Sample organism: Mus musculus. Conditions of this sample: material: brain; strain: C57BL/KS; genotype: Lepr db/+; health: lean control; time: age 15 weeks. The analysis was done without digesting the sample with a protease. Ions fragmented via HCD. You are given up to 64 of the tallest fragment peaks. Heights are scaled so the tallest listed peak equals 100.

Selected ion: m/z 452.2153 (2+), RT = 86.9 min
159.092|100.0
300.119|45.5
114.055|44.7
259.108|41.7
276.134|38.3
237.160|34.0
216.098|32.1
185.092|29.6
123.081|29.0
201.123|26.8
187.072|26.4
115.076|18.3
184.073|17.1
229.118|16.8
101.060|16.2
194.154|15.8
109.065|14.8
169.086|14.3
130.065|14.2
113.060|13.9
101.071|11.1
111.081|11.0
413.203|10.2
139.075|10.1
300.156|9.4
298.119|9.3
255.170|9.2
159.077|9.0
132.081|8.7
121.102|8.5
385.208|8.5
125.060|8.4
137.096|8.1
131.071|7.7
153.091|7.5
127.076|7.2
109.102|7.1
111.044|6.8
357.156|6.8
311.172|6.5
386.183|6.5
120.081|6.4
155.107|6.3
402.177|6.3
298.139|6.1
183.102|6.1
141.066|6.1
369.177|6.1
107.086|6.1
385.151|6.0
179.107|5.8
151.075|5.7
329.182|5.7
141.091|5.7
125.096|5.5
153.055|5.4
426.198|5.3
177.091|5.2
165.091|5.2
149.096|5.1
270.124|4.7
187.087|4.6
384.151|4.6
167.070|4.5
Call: (+42.01)-AADISQWA
Confidence: near certain
PTMs: acetylation on the N-terminus
Monoisotopic mass: 902.4134 Da
Precursor mass error: +2.9 ppm
Backbone bonds with an ion: 5 of 7
Protein match: Phosphatidylethanolamine-binding protein 1 (Pebp1, P70296)
Species: Mus musculus
Neutral mass: 902.416 Da
Stretches of unproven order: S5-Q6, W7-A8
Fragment matches: 159.092 [W immonium] | 300.119 [b3+] | 114.055 [b1+] | 276.134 [y2+] | 185.092 [b2+] | 101.071 [Q immonium] | 413.203 [b4+] | 300.156 [int(ADI)] | 385.208 [a4+] | 311.172 [int(ISQ-H2O)] | 386.183 [y3-H2O+] | 402.177 [int(SQW)] | 329.182 [int(ISQ)]